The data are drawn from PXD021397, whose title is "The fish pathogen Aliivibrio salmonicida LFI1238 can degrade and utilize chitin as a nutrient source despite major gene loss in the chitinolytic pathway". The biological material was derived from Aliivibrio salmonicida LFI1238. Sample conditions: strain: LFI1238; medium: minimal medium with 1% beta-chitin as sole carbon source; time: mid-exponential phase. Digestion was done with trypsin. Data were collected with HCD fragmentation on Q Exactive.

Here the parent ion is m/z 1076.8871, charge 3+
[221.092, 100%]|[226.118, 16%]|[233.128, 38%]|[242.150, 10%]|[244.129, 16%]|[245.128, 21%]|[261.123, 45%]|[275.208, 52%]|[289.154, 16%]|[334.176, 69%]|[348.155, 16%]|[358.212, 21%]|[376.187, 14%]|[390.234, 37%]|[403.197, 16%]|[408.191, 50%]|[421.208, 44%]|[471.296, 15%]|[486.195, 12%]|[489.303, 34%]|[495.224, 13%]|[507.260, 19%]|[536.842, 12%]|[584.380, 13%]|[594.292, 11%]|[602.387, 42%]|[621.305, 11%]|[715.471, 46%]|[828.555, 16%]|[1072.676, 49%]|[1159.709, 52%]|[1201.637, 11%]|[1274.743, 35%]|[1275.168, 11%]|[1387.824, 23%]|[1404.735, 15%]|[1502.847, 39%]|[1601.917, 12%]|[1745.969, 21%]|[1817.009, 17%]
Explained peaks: 275.208 y2 | 390.234 y3 | 489.303 y4 | 602.387 y5 | 715.471 y6 | 828.555 y7 | 1072.676 y9 | 536.842 y9²⁺ | 1159.709 y10 | 1274.743 y11 | 1387.824 y12 | 1502.847 y13 | 1601.917 y14 | 1745.969 y16 | 1817.009 y17 | 1404.735 y25²⁺ | 221.092 b2 | 334.176 b3 | 421.208 b4 | 471.296 y4-H2O | 584.380 y5-H2O | 403.197 b4-H2O | 233.128 internal PY-CO | 244.129 internal DK | 245.128 internal PF | 261.123 internal PY | 348.155 internal SPY | 358.212 internal PFI | 408.191 internal PYF | 486.195 internal NNQE | 495.224 internal SPYF | 507.260 internal PYFV | 621.305 internal PYFVN
Possible sequences:
* GYLSPYFVNNQEAGSVDLDSPFILLVDKK (prob. 99%)
Modified residues: none; Formula: C149H226N34O46; Monoisotopic mass: 3227.6390 Da; Protein match: Chaperonin GroEL (groL1, B6ENX0); Observed mass: 3227.639 Da; Order not fixed by the main ion series: G1-Y2, P5-E12, G14-S15, P21-F22